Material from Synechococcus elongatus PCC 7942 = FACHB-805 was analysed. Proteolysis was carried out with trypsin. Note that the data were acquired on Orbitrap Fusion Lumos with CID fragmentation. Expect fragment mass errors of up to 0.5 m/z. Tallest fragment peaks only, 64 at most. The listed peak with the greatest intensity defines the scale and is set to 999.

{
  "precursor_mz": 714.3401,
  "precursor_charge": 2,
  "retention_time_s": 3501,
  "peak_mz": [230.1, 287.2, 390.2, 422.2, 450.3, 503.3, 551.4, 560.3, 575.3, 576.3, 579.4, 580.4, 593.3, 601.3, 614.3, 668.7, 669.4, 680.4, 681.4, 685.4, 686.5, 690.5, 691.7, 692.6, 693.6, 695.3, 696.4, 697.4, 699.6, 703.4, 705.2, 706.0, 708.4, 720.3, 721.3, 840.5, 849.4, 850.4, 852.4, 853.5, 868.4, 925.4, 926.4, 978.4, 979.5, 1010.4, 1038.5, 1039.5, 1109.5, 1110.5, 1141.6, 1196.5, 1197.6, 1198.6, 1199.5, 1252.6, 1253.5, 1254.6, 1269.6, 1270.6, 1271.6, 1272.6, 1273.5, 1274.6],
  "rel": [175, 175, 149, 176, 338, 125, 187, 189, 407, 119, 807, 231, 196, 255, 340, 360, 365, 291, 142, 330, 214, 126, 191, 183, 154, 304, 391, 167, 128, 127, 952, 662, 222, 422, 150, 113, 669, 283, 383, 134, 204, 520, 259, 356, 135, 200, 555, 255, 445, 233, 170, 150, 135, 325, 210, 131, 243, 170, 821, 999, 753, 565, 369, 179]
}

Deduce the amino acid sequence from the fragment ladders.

The 2+ precursor at m/z 714.3401 corresponds to a neutral mass of 1426.666 Da.

y-ion ladder, read starting at the C-terminus, from H2O plus a proton (19.018):
y 390.2: +371.2 = a gap of unknown composition
y 503.3: +113.1 = L/I
y 560.3: +57.0 = G
y 720.3: +160.0 = C(+57.02)
y 849.4: +129.1 = E
y 978.4: +129.0 = E
y 1141.6: +163.2 = Y
MH+ minus the last y ion: 286.1 = G with the terminal +229.16

b ions: N-terminus first, starting mass one proton (1.007):
b1 287.2: +286.2 = G with the terminal +229.16
b2 450.3: +163.1 = Y
b3 579.4: +129.1 = E
b4 708.4: +129.0 = E
b5 868.4: +160.0 = C(+57.02)
b6 925.4: +57.0 = G
b7 1038.5: +113.1 = L/I
b8 1109.5: +71.0 = A
b9 1196.5: +87.0 = S
b10 1253.5: +57.0 = G
Gap between the last b ion and the whole peptide (MH+, less water): 156.2 = R

Calculated mass 1426.671 Da; matched peptide [TMT6plex]-GYEEC[Carbamidomethyl]GLASGR. The masses do not tell L from I, so that choice is not read from the ladders.

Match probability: 99%
Identified fragments: b1 = 287.2 | y4 = 390.2 | a2 = 422.2 | b2 = 450.3 | y5 = 503.3 | a3 = 551.4 | y6 = 560.3 | b3 = 579.4 | b3+i = 580.4 | a4 = 680.4 | b4-H2O = 690.5 | y7-NH3 = 703.4 | precursor-H2O^2 = 705.2 | b4 = 708.4 | y7 = 720.3 | y7+i = 721.3 | y8 = 849.4 | y8+i = 850.4 | b5 = 868.4 | b6 = 925.4 | b6+i = 926.4 | y9 = 978.4 | y9+i = 979.5 | b7 = 1038.5 | b7+i = 1039.5 | b8 = 1109.5 | b8+i = 1110.5 | y10 = 1141.6 | b9 = 1196.5 | b9+i = 1197.6 | b10 = 1253.5 | b10+i = 1254.6